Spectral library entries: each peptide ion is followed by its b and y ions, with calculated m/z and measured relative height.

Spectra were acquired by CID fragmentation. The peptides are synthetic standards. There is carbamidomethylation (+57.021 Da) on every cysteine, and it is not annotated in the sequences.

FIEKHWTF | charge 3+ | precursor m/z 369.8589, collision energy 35
* 718.3671 -> 1 y5
* 590.2722 -> 2 y4
* 480.7505 -> 100 y7 2+
* 471.7452 -> 25 b7 2+
* 453.2133 -> 5 y3
* 424.2085 -> 100 y6 2+
* 421.2214 -> 4 b6 2+
* 390.2024 -> 2 b3
* 359.6872 -> 7 y5 2+
* 328.1818 -> 4 b5 2+
* 295.6397 -> 5 y4 2+
* 267.1339 -> 4 y2
* 261.1598 -> 14 b2
* 259.6523 -> 2 b4 2+
* 166.0863 -> 53 y1

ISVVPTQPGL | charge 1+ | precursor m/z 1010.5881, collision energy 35
* 897.5040 -> 4 y9
* 879.4935 -> 10 b9
* 822.4720 -> 3 b8
* 810.4720 -> 2 y8
* 725.4192 -> 66 b7
* 711.4036 -> 16 y7
* 612.3351 -> 100 y6
* 597.3607 -> 1 b6
* 414.2347 -> 5 y4
* 399.2602 -> 3 b4
* 286.1761 -> 2 y3

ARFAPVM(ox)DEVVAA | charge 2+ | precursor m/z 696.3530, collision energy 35
* 1231.6140 -> 4 b11
* 1132.5455 -> 13 b10
* 1033.4772 -> 2 b9
* 946.4550 -> 1 y9
* 904.4346 -> 1 b8
* 789.4076 -> 3 b7
* 660.8345 -> 2 y12 2+
* 651.8292 -> 100 b12 2+
* 642.3722 -> 5 b6
* 616.3106 -> 90 b11 2+
* 603.2985 -> 6 y6
* 566.7764 -> 35 b10 2+
* 517.2422 -> 3 b9 2+
* 446.2510 -> 1 b4
* 260.1605 -> 2 y3

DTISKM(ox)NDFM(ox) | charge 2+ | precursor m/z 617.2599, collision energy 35
* 1068.4667 -> 52 b9
* 1017.4380 -> 7 y8
* 921.3982 -> 31 b8
* 904.3539 -> 96 y7
* 817.3219 -> 24 y6
* 806.3713 -> 12 b7
* 692.3284 -> 6 b6
* 689.2269 -> 11 y5
* 559.7465 -> 2 y9 2+
* 545.2930 -> 5 b5
* 542.1915 -> 7 y4
* 534.7369 -> 9 b9 2+
* 509.2226 -> 100 y8 2+
* 461.2028 -> 1 b8 2+
* 452.6806 -> 4 y7 2+
* 428.1486 -> 8 y3
* 417.1980 -> 14 b4
* 330.1660 -> 7 b3
* 313.1216 -> 34 y2
* 217.0819 -> 5 b2

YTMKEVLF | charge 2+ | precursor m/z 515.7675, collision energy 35
* 867.4645 -> 5 y7
* 865.4488 -> 100 b7
* 766.4167 -> 37 y6
* 752.3647 -> 31 b6
* 653.2963 -> 2 b5
* 635.3763 -> 7 y5
* 524.2537 -> 1 b4
* 507.2813 -> 24 y4
* 434.2359 -> 2 y7 2+
* 433.2280 -> 18 b7 2+
* 383.7120 -> 2 y6 2+
* 378.2387 -> 4 y3
* 376.6860 -> 2 b6 2+
* 279.1703 -> 14 y2
* 265.1183 -> 14 b2
* 166.0863 -> 29 y1

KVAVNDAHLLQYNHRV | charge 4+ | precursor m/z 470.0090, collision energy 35
* 825.4290 -> 8 y14 2+
* 816.4111 -> 2 y6
* 789.9104 -> 21 y13 2+
* 740.3762 -> 34 y12 2+
* 733.8912 -> 1 b13 2+
* 698.3832 -> 3 b7
* 688.3525 -> 6 y5
* 683.3547 -> 6 y11 2+
* 676.8697 -> 4 b12 2+
* 627.3461 -> 20 b6
* 625.8412 -> 11 y10 2+
* 595.3380 -> 6 b11 2+
* 590.3227 -> 18 y9 2+
* 587.3165 -> 8 b15 3+
* 583.6445 -> 46 y15 3+
* 550.6218 -> 59 y14 3+
* 535.2828 -> 1 b14 3+
* 531.3087 -> 4 b10 2+
* 526.9427 -> 14 y13 3+
* 525.2892 -> 8 y4
* 521.7933 -> 16 y8 2+
* 512.3191 -> 1 b5
* 493.9199 -> 5 y12 3+
* 474.7667 -> 2 b9 2+
* 455.9056 -> 3 y11 3+
* 451.5822 -> 1 b12 3+
* 418.2247 -> 100 b8 2+
* 411.2463 -> 20 y3
* 408.7092 -> 2 y6 2+
* 398.2762 -> 2 b4
* 397.2278 -> 1 b11 3+
* 393.8842 -> 21 y9 3+
* 344.6799 -> 3 y5 2+
* 314.1767 -> 4 b6 2+
* 274.1874 -> 2 y2
* 263.1483 -> 1 y4 2+
* 206.1268 -> 1 y3 2+

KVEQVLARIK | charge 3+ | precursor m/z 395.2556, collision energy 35
* 699.4875 -> 3 y6
* 697.4243 -> 1 b6
* 600.4191 -> 39 y5
* 584.3402 -> 27 b5
* 528.3322 -> 100 y9 2+
* 519.3269 -> 7 b9 2+
* 487.3351 -> 73 y4
* 485.2718 -> 15 b4
* 478.7980 -> 25 y8 2+
* 462.7849 -> 5 b8 2+
* 416.2980 -> 6 y3
* 414.2767 -> 5 y7 2+
* 357.2133 -> 4 b3
* 350.2474 -> 4 y6 2+
* 300.7132 -> 24 y5 2+
* 292.6738 -> 1 b5 2+
* 260.1969 -> 1 y2
* 244.1712 -> 3 y4 2+
* 243.1396 -> 1 b4 2+
* 228.1707 -> 1 b2
* 147.1128 -> 3 y1
* 130.6021 -> 2 y2 2+

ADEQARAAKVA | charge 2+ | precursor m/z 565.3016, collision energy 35
* 943.5320 -> 1 y9
* 941.4799 -> 17 b9
* 814.4894 -> 11 y8
* 813.3849 -> 29 b8
* 742.3478 -> 5 b7
* 686.4308 -> 3 y7
* 671.3107 -> 4 b6
* 615.3937 -> 3 y6
* 529.7831 -> 21 y10 2+
* 520.7778 -> 100 b10 2+
* 515.2096 -> 3 b5
* 472.2696 -> 27 y9 2+
* 471.2436 -> 16 b9 2+
* 459.2926 -> 1 y5
* 444.1725 -> 3 b4
* 407.7483 -> 4 y8 2+
* 407.1961 -> 2 b8 2+
* 317.2183 -> 3 y3
* 230.1499 -> 2 y5 2+
* 189.1234 -> 2 y2
* 187.0713 -> 1 b2